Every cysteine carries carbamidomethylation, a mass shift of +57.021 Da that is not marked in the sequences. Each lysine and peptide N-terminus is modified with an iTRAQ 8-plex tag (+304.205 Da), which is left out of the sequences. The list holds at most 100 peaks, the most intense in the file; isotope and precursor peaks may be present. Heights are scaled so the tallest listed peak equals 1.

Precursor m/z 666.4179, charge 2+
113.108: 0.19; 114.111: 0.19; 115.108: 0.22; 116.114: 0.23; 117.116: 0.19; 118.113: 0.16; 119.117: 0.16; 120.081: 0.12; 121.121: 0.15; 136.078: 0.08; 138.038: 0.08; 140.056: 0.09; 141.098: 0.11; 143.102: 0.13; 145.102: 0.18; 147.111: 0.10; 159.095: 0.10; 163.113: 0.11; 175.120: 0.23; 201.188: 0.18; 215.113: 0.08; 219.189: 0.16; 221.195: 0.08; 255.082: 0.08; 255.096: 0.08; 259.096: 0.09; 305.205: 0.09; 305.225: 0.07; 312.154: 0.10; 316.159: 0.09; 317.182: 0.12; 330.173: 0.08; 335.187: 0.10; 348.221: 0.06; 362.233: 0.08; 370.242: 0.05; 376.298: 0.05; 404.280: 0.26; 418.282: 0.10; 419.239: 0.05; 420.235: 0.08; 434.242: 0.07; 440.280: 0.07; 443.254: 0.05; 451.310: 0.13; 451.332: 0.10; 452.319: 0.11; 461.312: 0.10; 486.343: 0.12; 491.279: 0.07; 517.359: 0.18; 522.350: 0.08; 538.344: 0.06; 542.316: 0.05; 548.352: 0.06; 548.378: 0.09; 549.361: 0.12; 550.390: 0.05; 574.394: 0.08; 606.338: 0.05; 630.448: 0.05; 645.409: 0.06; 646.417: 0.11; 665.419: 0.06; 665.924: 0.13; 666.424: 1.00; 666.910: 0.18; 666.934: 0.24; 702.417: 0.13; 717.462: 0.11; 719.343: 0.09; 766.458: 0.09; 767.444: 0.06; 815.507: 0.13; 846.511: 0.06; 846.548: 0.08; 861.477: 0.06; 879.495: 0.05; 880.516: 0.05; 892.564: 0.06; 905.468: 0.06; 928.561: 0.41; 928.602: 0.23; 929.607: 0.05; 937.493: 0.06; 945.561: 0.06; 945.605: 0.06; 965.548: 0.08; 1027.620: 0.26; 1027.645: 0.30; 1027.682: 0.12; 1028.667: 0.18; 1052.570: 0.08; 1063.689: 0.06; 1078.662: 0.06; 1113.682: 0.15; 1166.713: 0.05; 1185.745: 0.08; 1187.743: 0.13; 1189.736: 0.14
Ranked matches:
1. VLISEVLVR: 90%
Monoisotopic mass: 1330.8491 Da; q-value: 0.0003; Residues the ladder does not order: S4-E5, L7-V8
Fragment matches: 175.120 [y1]; 486.343 [y4]; 702.417 [y6]; 815.507 [y7]; 928.602 [y8]; 404.280 [b1]; 517.359 [b2]; 630.448 [b3]; 846.511 [b5]; 945.605 [b6]; 370.242 [y3-NH3]; 113.108 [reporter]; 114.111 [reporter]; 115.108 [reporter]; 116.114 [reporter]; 117.116 [reporter]; 118.113 [reporter]; 119.117 [reporter]; 121.121 [reporter]; 929.607 [y8 M+1]

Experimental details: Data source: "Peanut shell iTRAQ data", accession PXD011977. Sample source (organism): Arachis hypogaea. Sample details: run type: fraction series; material: shell; extract: high-pH reversed-phase peptide fraction; itraq channels: mixed treatment conditions. The protein sample was treated with trypsin for digestion. Acquisition instrument: TripleTOF 5600.